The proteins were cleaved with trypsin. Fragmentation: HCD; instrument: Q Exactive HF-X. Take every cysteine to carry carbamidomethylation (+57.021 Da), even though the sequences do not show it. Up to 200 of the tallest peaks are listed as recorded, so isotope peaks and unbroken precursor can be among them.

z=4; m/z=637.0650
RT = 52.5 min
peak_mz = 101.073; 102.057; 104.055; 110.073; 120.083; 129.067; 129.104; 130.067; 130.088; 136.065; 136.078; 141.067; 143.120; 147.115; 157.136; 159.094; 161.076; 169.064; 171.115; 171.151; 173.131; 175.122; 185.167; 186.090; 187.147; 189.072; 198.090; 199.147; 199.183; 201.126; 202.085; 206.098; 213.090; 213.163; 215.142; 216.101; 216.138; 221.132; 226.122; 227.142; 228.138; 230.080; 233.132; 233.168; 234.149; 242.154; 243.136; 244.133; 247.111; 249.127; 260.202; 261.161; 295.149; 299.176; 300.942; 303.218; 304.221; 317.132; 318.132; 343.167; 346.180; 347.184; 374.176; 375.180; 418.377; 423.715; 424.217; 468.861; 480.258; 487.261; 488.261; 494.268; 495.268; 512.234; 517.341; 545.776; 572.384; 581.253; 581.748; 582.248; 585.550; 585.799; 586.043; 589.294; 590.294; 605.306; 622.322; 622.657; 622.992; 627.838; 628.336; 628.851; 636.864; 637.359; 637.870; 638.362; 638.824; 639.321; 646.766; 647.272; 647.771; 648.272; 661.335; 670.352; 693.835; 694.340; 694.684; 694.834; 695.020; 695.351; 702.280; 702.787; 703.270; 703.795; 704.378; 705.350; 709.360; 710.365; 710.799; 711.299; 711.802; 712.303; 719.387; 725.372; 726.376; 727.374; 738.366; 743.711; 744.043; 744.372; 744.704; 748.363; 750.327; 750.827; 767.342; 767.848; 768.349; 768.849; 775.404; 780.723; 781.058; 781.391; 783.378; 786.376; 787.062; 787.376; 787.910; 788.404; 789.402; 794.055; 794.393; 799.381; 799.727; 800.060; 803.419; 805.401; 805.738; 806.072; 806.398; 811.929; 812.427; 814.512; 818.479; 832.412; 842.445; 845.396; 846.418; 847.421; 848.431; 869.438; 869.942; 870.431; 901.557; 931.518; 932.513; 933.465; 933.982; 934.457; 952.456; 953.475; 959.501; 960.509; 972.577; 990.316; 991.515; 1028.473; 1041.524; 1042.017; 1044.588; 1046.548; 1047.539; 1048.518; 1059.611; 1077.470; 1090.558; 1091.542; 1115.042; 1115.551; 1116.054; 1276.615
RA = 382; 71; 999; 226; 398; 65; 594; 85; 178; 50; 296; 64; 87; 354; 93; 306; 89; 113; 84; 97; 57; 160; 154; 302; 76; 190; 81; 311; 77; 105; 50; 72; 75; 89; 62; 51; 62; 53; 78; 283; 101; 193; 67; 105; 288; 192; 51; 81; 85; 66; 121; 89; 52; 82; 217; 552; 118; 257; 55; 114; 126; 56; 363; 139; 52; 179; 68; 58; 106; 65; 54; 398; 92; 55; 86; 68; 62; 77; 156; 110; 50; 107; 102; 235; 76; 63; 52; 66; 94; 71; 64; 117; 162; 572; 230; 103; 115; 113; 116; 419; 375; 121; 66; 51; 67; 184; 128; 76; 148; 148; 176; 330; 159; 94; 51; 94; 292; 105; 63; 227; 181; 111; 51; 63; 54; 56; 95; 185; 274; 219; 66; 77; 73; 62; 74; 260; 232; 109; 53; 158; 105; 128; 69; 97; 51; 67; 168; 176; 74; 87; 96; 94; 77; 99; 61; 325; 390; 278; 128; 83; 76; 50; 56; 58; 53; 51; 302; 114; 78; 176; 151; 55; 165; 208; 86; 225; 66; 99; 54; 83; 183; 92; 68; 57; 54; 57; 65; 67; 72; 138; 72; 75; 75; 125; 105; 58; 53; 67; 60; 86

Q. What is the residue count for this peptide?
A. Length: 21 residues.

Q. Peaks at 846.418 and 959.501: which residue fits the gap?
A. Observed difference: 113.083. Matching residue: leucine or isoleucine (L/I). Residue mass: 113.084.

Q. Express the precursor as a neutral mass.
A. 2544.231 Da, the result of (m/z minus 1.00728) times 4.

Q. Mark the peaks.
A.
101.073: imm Q
104.055: imm M
110.073: imm H
120.083: imm F
129.104: y1-H2O
130.088: y1-NH3
136.078: imm Y
147.115: y1
159.094: imm W
161.076: a2
189.072: b2
216.138: y2-H2O
234.149: y2
299.176: GIQ internal
317.132: b3
346.180: y6-H2O++
423.715: y7++
424.217: y7++ M+1
480.258: y8++
494.268: y4
495.268: y4 M+1
545.776: y9++
605.306: y5-NH3
622.322: y5
622.657: y15+++
622.992: y15+++ M+1
638.824: y10++
639.321: y10++ M+1
693.835: y11-H2O++
694.340: y11-NH3++
694.684: y17+++
695.020: y17+++ M+1
695.351: y17+++ M+2
709.360: y6
710.365: y6 M+1
743.711: y18+++
744.043: y18+++ M+1
744.372: y18+++ M+2
744.704: y18+++ M+3
787.910: y13++
788.404: y13++ M+1
805.401: y20+++
805.738: y20+++ M+1
806.072: y20+++ M+2
846.418: y7
847.421: y7 M+1
848.431: y7 M+2
869.438: y14++
869.942: y14++ M+1
959.501: y8
960.509: y8 M+1
1028.473: b9
1041.524: y17++
1042.017: y17++ M+1
1090.558: y9
1276.615: y10

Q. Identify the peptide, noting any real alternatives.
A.
1. MGQFTDKYGIQWMLHSQPYSK [very high]